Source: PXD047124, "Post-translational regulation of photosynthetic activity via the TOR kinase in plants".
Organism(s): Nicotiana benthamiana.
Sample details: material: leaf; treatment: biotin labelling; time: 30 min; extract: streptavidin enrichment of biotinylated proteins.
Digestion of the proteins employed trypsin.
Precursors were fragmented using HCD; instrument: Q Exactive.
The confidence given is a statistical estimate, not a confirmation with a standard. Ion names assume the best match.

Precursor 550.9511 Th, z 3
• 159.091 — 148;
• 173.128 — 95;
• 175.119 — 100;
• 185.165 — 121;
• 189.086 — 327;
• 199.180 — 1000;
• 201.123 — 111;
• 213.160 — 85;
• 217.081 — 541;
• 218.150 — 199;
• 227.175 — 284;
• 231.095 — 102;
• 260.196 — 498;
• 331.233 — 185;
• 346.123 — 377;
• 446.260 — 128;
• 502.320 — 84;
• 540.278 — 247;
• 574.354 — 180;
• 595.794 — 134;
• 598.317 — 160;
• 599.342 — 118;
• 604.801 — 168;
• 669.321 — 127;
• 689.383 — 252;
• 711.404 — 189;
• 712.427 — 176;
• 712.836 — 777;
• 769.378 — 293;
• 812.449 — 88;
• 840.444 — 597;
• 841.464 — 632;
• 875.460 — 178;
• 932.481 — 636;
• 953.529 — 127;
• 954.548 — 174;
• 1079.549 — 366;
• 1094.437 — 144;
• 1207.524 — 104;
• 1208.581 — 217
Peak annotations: [(218.15, "y2+"), (331.23, "y3+"), (446.26, "y4+"), (574.35, "y5+"), (689.38, "y6+"), (875.46, "y7+"), (932.48, "y8+"), (1079.55, "y9+"), (540.28, "y9++"), (1208.58, "y10+"), (604.80, "y10++"), (669.32, "y11++"), (712.84, "y12++"), (769.38, "y13++"), (227.18, "b2+"), (201.12, "y2-NH3+"), (595.79, "y10-H2O++"), (199.18, "a2+"), (189.09, "int. SE-CO"), (217.08, "int. SE"), (346.12, "int. SEE"), (159.09, "imm(W)")]
Rank 1: ILSEEFGWDKDLAK
Confidence: 99%
Next best: -
Modified residues: none
Chemical formula: C76H115N17O24
Theoretical neutral mass: 1649.8301 Da
Precursor error: +0.8 ppm
Share of listed intensity explained: 66%
Bond coverage: 12 of 13
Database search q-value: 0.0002
Neutral mass: 1649.831 Da